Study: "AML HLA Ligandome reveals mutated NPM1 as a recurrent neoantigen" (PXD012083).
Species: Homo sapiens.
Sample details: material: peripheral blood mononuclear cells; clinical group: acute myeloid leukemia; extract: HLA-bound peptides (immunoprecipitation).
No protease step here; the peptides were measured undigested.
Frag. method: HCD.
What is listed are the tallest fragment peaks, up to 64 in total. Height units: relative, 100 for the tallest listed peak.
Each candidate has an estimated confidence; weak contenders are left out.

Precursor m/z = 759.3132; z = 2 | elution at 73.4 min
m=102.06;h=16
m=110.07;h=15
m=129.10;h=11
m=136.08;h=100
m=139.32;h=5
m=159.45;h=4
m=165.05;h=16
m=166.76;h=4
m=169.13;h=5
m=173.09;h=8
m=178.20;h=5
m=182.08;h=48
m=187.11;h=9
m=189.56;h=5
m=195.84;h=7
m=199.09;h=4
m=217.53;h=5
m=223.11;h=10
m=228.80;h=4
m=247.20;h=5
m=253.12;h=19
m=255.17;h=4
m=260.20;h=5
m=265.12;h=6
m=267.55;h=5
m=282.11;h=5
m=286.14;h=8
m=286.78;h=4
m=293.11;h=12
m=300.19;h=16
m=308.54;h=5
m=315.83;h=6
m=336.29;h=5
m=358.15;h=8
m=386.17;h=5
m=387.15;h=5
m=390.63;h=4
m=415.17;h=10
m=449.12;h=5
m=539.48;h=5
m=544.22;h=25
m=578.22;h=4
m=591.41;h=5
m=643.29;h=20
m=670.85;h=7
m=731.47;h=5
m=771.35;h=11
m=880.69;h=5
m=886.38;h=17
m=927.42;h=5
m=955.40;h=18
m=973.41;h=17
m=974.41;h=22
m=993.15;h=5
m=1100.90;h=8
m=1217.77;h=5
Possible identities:
- YGHGEVQDSYEAY (99%)
Modified residues: none; Molecular formula: C67H88N16O25; Theoretical neutral mass: 1516.6107 Da; Precursor mass error: +0.8 ppm; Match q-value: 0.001; Source protein: KH domain-containing, RNA-binding, signal transduction-associated protein 1 (KHDRBS1, Q07666); Protein positions: 399-411; Species: Homo sapiens
Annotation: 136.08 = imm Y, 182.08 = y1, 544.22 = b5, 974.41 = y8, 643.29 = b6, 253.12 = y2, 955.40 = b9-H2O, 886.38 = b8, 973.41 = b9, 102.06 = imm E, 110.07 = imm H, 293.11 = internal YE, 771.35 = b7, 415.17 = b4, 358.15 = b3, 286.14 = internal GEV, 265.12 = internal YE-CO, 386.17 = b7^2+